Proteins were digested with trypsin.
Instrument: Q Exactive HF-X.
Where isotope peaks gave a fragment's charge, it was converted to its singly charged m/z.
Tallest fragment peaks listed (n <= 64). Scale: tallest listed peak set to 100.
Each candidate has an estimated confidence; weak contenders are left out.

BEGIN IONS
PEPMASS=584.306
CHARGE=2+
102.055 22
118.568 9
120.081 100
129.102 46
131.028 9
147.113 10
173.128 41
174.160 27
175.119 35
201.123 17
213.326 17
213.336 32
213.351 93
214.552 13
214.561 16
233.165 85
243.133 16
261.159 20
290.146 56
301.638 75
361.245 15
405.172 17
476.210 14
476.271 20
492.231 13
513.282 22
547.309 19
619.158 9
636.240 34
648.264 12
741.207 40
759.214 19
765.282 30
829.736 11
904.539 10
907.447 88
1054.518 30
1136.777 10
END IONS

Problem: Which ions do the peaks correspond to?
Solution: y1 +K = 147.113, y3 +TL = 361.245, y4 +D = 476.271, y5 +A = 547.309, y8 +SSW = 907.447, y9 +F = 1054.518, b2 +IF = 261.159, y1-H2O = 129.102, a2 = 233.165, imm. F = 120.081

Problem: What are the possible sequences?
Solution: IFSSWADTLK (99%)

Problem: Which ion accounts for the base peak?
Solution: The signal at m/z 120.081 corresponds to imm. F, namely the immonium ion of phenylalanine.

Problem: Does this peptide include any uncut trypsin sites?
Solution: No.

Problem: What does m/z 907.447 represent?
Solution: At m/z 907.447 the ion is y8, which denotes the last 8 residues (SSWADTLK), charge 1+.